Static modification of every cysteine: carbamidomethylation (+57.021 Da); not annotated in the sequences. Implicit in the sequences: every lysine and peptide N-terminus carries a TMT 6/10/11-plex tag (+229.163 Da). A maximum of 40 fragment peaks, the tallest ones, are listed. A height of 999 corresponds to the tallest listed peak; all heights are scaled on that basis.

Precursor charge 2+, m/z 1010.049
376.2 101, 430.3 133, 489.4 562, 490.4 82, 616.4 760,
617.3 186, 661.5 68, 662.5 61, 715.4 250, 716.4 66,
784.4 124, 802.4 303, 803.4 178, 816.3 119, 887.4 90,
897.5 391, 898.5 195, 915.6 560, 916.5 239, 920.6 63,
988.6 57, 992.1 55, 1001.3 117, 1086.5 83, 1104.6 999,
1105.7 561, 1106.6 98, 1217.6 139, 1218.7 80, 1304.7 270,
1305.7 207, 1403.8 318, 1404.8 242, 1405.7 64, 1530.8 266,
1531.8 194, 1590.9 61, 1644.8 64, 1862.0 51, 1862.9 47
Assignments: {"376.2": "y1", "489.4": "y2", "661.5": "y4", "920.6": "y6", "1104.6": "y8", "1217.6": "y9", "1304.7": "y10", "1403.8": "y11", "430.3": "b2", "616.4": "b4", "715.4": "b5", "802.4": "b6", "915.6": "b7", "1530.8": "b13", "784.4": "b6-18", "897.5": "b7-18", "887.4": "a7", "1001.3": "prec-18^2", "490.4": "y2 M+1", "617.3": "b4 M+1", "716.4": "b5 M+1", "803.4": "b6 M+1", "898.5": "b7-18 M+1", "916.5": "b7 M+1", "1105.7": "y8 M+1", "1218.7": "y9 M+1", "1305.7": "y10 M+1", "1404.8": "y11 M+1", "1531.8": "b13 M+1"}
Best match: AEADVSLPSMQGDLK
Assignment confidence: 0.99
Calculated mass: 2018.0760 Da | Matched intensity: 91% | Bonds covered: 9 of 14 | Measured neutral mass: 2018.083 Da | Order not shown by the fragments: A1-E2, A3-D4, P8-S9, M10-Q11, G12-D13

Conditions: Organism(s): Homo sapiens. Proteolysis: trypsin. Note that the data were acquired on Orbitrap Fusion with CID fragmentation. Expect fragment mass errors of up to 0.5 m/z.